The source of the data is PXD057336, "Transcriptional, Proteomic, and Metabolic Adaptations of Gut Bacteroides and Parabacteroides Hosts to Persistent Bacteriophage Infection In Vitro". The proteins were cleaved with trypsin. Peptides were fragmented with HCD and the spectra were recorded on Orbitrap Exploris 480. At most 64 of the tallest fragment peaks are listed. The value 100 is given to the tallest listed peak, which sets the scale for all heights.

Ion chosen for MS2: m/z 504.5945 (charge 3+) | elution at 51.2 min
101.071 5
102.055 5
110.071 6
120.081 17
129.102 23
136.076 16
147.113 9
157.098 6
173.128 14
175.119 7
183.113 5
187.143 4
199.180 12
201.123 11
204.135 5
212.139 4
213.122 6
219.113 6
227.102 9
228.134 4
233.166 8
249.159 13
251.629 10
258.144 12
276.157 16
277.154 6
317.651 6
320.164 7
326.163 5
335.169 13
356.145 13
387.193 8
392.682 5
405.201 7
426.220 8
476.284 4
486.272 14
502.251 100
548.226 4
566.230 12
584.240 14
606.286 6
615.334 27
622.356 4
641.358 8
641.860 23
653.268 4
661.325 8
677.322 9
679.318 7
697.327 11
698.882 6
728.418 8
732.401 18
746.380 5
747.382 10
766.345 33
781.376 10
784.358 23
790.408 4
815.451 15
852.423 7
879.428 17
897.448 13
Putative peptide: GGSHGSTLSIIPEEK (firm)
Modifications: none
Calculated monoisotopic mass: 1510.7627 Da
Precursor mass error: -0.7 ppm
Backbone bonds with an ion: 8 of 14
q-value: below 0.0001
Observed mass: 1510.762 Da
Order not shown by the fragments: G1-T7
Interpreted peaks: 102.055 [immonium E]; 110.071 [immonium H]; 129.102 [y1-H2O]; 147.113 [y1]; 173.128 [internal-LS-CO]; 183.113 [internal-LS-H2O]; 201.123 [internal-LS]; 227.102 [internal-PE]; 251.629 [y4++]; 258.144 [y2-H2O]; 276.157 [y2]; 356.145 [internal-PEE]; 392.682 [b9++]; 405.201 [y3]; 502.251 [y4]; 566.230 [b7-H2O]; 584.240 [b7]; 615.334 [y5]; 679.318 [b8-H2O]; 697.327 [b8]; 728.418 [y6]; 766.345 [b9-H2O]; 784.358 [b9]; 815.451 [y7]; 879.428 [b10-H2O]; 897.448 [b10]